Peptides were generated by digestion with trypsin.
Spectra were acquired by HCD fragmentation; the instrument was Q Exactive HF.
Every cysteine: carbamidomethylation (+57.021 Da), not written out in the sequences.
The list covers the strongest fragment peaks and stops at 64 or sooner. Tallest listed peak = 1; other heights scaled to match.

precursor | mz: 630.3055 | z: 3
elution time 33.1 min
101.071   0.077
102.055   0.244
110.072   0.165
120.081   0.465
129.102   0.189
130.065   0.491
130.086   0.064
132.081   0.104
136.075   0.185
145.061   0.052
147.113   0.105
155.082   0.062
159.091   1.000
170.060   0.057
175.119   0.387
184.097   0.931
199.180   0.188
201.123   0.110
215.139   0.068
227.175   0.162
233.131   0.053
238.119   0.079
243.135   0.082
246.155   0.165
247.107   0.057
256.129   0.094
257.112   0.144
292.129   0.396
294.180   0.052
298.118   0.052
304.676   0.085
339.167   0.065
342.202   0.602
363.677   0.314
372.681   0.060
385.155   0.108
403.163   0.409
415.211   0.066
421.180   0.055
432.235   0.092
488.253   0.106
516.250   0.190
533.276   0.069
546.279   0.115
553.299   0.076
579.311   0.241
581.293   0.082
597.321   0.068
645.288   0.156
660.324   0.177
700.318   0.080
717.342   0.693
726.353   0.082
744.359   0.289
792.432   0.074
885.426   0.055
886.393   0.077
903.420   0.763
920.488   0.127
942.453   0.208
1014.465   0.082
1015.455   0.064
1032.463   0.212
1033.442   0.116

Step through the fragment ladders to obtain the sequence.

A neutral mass of 1887.895 Da follows from the precursor at m/z 630.3055 with charge 3+.

From the C-terminus, the y series, with water plus one proton (19.018) as its origin:
y1 175.119: +156.101 = R
y2 246.155: +71.036 = A
y3 432.235: +186.080 = W
y4 546.279: +114.044 = N
y5 660.324: +114.045 = N
y6 717.342: +57.018 = G
y7 903.420: +186.078 = W
y8 1032.463: +129.043 = E
From the end of the y ladder to the whole peptide (MH+): 856.44 = an unassigned stretch

Start at 1.007 (a proton) and follow the b series from the N-terminus:
b? 342.202: +341.195 = an unassigned stretch
b? 597.321: +255.119 = an unassigned stretch
b? 744.359: +147.038 = M(+15.99)

Given the precursor mass, the b ion at 744.359 and the y ion at 1032.463 break bonds that are 113.09 apart: L/I

Sequence with mass gaps: [341.195][255.119]M(+15.99)LEWGNNWAR. L = Leu or Ile.

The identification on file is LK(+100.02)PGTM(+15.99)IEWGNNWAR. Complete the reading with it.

341.195: LK(+100.02), 341.195 by calculation
255.119: PGT, 255.122 by calculation
Total: 1887.894 Da calculated, 1887.895 Da from the precursor.

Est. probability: 0.99
Peak labels: y1 at 175.119 | y2 at 246.155 | y3 at 432.235 | y4 at 546.279 | y5 at 660.324 | y6 at 717.342 | y7 at 903.420 | y8 at 1032.463 | b2 at 342.202 | b5 at 597.321 | b6 at 744.359 | b6++ at 372.681 | y3-NH3 at 415.211 | y6-NH3 at 700.318 | y7-NH3 at 886.393 | b5-H2O at 579.311 | b6-H2O at 726.353 | b6-H2O++ at 363.677 | PG internal at 155.082 | IE-CO internal at 215.139 | PGT-H2O internal at 238.119 | IE internal at 243.135 | PGT internal at 256.129 | PGTM(+15.99) internal at 403.163 | PGTM(+15.99)I internal at 516.250 | PGTM(+15.99)IE internal at 645.288 | imm E at 102.055 | imm W at 159.091